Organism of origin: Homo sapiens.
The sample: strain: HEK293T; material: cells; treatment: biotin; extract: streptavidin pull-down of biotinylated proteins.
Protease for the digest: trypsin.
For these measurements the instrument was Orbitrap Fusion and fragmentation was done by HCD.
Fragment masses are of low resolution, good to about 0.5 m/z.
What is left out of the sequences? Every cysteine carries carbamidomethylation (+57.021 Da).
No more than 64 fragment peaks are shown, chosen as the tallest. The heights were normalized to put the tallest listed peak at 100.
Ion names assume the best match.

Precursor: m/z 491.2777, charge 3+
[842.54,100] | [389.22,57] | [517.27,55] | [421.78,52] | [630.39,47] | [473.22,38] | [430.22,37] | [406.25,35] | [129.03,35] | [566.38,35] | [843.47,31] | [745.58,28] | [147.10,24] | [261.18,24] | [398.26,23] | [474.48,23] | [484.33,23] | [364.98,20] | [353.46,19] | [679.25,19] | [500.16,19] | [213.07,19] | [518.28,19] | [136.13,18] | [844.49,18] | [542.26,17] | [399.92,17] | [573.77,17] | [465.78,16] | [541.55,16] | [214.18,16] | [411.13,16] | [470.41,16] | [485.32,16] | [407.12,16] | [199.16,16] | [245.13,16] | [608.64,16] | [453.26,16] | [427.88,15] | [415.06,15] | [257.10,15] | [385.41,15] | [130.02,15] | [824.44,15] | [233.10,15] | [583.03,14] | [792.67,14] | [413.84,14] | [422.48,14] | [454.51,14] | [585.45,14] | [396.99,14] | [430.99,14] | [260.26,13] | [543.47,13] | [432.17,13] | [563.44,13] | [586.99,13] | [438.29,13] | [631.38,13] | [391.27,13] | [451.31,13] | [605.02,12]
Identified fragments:
m/z 842.54: y8
m/z 389.22: b3
m/z 517.27: b4
m/z 421.78: y8^2+ or b7^2+
m/z 630.39: b5 or y6
m/z 430.22: y4
m/z 843.47: y8 13C
m/z 745.58: y7
m/z 147.10: y1
m/z 261.18: b2
m/z 518.28: b4 13C
m/z 542.26: y10^2+
m/z 260.26: y2
m/z 543.47: y5
Putative peptide: M[Oxidation]LQQLPDSIGLLK, very high, 99%
Modifications: oxidation on M1
Elemental formula: C65H114N16O20S
Monoisotopic mass: 1470.8116 Da
Precursor mass error: -0.2 ppm
Organism: Homo sapiens
Neutral mass: 1470.811 Da
Termini: one end was not made by the enzyme